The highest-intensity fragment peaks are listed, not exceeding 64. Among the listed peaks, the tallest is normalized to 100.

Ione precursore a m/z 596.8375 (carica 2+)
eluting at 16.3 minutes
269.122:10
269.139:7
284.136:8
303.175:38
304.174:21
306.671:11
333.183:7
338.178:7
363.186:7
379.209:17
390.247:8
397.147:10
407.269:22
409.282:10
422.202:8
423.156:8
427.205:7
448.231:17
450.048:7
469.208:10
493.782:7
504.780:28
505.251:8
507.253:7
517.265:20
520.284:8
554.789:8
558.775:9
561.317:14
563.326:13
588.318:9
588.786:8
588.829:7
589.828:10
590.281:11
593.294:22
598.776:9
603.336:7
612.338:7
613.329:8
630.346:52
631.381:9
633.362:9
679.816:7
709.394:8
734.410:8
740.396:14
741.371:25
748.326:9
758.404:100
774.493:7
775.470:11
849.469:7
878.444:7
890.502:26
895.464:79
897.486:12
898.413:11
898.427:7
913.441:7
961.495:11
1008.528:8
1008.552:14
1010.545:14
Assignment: AILHQLVDQR (0.99)
PTMs: none
Monoisotopic mass: 1191.6724 Da
Error: -10.0 ppm
Matched intensity: 53%
Observed mass: 1191.660 Da
Interpreted peaks: y2 at 303.175, y5-H2O 2+ at 306.671, y7 2+ at 448.231, y8 2+ at 504.780, y4 at 517.265, y9 2+ at 561.317, b5 at 563.326, precursor-NH3 2+ at 588.318, y5-H2O at 612.338, y5-NH3 at 613.329, y5 at 630.346, y6-H2O at 740.396, y6-NH3 at 741.371, y6 at 758.404, b7 at 775.470, y7-NH3 at 878.444, b8 at 890.502, y7 at 895.464, y8 at 1008.552

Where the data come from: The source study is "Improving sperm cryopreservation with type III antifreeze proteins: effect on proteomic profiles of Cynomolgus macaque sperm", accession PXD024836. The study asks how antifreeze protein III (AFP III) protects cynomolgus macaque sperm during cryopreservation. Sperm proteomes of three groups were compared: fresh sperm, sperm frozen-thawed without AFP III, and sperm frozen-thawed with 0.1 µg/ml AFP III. Sample details: organism: Macaca fascicularis; material: sperm. Proteolytic enzyme: trypsin. Instrument of acquisition: timsTOF Pro.